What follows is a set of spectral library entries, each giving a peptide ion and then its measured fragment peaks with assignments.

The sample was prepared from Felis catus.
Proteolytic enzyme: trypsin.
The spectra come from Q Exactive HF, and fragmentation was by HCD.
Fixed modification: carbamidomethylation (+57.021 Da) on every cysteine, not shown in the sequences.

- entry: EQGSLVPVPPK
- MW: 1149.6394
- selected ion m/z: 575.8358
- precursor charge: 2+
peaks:
84.045: 11 E-H2O immonium
84.082: 2 K-NH3 immonium
86.097: 12 L/I immonium
102.056: 11 a1
117.066: 1 int(GS-CO)
126.055: 2
129.066: 21
129.103: 3 y1-H2O
130.086: 2 y1-NH3
133.043: 1
136.076: 4
145.061: 2 int(GS)
147.077: 6
147.113: 8 y1
159.113: 3
169.134: 4 int(VP-CO)
175.119: 1
187.108: 3
189.087: 2
195.077: 3
195.112: 2 int(PP)
197.129: 5 int(VP)
201.124: 2 int(SL)
208.491: 1
212.103: 5
213.087: 1
213.124: 2
217.082: 2
223.072: 5
226.155: 3 y2-H2O
230.078: 4
240.098: 19 b2-H2O
240.134: 5 int(GSL-H2O)
241.080: 4 b2-NH3
244.166: 19 y2
258.109: 3 b2
258.145: 4 int(GSL)
294.181: 2 int(PVP)
297.120: 5 b3-H2O
323.208: 5 y3-H2O
329.219: 1
332.110: 3
339.128: 2
341.219: 100 y3
349.113: 3
356.156: 2
357.214: 2 int(GSLV)
366.141: 18
367.128: 2
369.177: 2
384.152: 8 b4-H2O
434.203: 2
451.231: 5
452.220: 1
469.243: 1
479.225: 7
480.219: 2
497.236: 3 b5-H2O
537.340: 11 y5
636.409: 5 y6
749.493: 2 y7
835.430: 1
893.548: 6 y9
1051.502: 2
Est. probability: 99%

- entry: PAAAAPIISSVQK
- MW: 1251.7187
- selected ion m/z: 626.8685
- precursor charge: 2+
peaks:
102.055: 15
104.053: 28
115.087: 8
116.071: 7
120.081: 14
129.103: 11 y1-H2O
136.076: 9
141.102: 46 a2
143.082: 15
147.113: 14 y1
156.077: 11
158.093: 11
161.093: 9
166.086: 28
169.098: 71 b2
169.134: 47
171.077: 37
175.119: 26
183.150: 11
189.087: 44
199.072: 14
211.144: 14
214.120: 9 int(AAA)
216.099: 7
217.082: 71
217.137: 71
235.120: 7
240.135: 69 b3
245.133: 17
253.130: 19
257.162: 9 y2-H2O
258.145: 25 y2-NH3
267.135: 11
271.178: 7
274.124: 7
275.173: 8 y2
283.176: 13 a4
288.203: 100
291.134: 19
311.172: 50 b4
322.189: 9 y6-H2O^2
324.231: 9 int(PII)
330.113: 12
333.195: 10
341.219: 33
347.126: 6
348.123: 19
354.215: 14 a5
364.151: 23
382.163: 9
382.208: 12 b5
411.263: 8 int(PIIS)
461.272: 8 y4
480.287: 6
495.194: 6
513.205: 9
532.295: 7
548.306: 16 y5
579.353: 9
661.387: 10 y6
871.525: 35 y8
942.567: 7 y9
1013.602: 7 y10
1084.648: 8 y11
Est. probability: 99%

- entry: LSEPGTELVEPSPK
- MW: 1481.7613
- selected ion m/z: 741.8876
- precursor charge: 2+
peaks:
102.056: 28 E immonium
120.081: 5
127.087: 4
129.102: 23 y1-H2O
130.087: 9 y1-NH3
136.076: 13
141.103: 9
147.113: 40 y1
155.082: 11
155.118: 3
169.098: 13
173.128: 5 a2
175.119: 9
183.113: 20 b2-H2O
187.108: 5
195.077: 4
199.072: 11
200.139: 3
201.124: 8 b2
213.087: 14
218.150: 13
221.129: 50
226.119: 3
226.156: 4 y2-H2O
227.103: 3
241.082: 5
244.166: 23 y2
249.123: 16
256.129: 9 int(PGT)
268.129: 3
295.144: 3
312.156: 11 b3-H2O
315.203: 89
316.206: 100
326.173: 4 int(VEP)
331.198: 3 y3
341.183: 3
349.152: 5
367.161: 4
381.242: 4
385.172: 9 int(EPGT)
398.249: 4
408.236: 5
409.234: 3
410.241: 10 y4-H2O
425.242: 4
426.245: 13
428.249: 32 y4
539.284: 9 y5-H2O
557.295: 10 y5
568.305: 11 y11-H2O^2
577.304: 16
656.364: 10 y6
710.299: 4
726.370: 5
769.450: 11 y7
834.380: 47
898.492: 4 y8
949.399: 5
999.530: 8 y9
1056.567: 16 y10
1105.490: 4
1153.615: 22 y11
1234.556: 4
Est. probability: 99%